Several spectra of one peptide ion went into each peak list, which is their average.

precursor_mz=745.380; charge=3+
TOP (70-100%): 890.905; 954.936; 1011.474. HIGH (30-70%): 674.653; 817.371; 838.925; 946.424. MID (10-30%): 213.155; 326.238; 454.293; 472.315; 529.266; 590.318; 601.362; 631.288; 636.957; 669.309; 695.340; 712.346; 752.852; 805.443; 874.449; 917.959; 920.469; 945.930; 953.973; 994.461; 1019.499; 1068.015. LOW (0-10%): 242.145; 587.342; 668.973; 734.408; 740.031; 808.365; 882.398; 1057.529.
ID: VLIQFEDFANHN[Deamidated]AFDLLAR, high
Modified residues: deamidation on N12 | Calculated monoisotopic mass: 2233.1168 Da | Intensity explained: 80%
Assigned peaks:
213.155	b(2)
242.145	int IQ
326.238	b(3)
454.293	b(4)
472.315	y(4)
529.266	y(9)^2
587.342	y(5)
601.362	b(5)
636.957	y(16)^3
674.653	y(17)^3
695.340	y(12)^2
712.346	y(18)^3
734.408	y(6)
752.852	y(13)^2
805.443	y(7)
808.365	y(14)-H2O^2
817.371	y(14)^2
882.398	y(15)-NH3^2
890.905	y(15)^2
920.469	y(8)
945.930	y(16)-H2O^2
946.424	y(16)-NH3^2
954.936	y(16)^2
1011.474	y(17)^2
1057.529	y(9)
1068.015	y(18)^2

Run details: Taxon: Zea mays. The method of fragmentation was CID.